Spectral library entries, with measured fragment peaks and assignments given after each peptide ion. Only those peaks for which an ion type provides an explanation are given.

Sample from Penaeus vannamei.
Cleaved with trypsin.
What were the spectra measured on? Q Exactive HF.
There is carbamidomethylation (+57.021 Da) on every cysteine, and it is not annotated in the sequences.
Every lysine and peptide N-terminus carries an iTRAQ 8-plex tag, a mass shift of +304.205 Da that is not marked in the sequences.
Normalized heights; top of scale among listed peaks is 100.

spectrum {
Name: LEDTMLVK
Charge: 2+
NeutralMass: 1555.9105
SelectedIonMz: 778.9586
- 102.055:14.01 imm E
- 418.294:49.69 b1
- 451.315:100.00 y1
- 547.344:12.89 b2
- 550.384:15.11 y2
- 662.365:25.14 b3
- 763.416:15.95 b4
- 894.455:14.36 b5
- 1007.537:18.09 b6
- 1106.611:12.58 b7
- 1139.619:9.63 y7
}
Conf.: high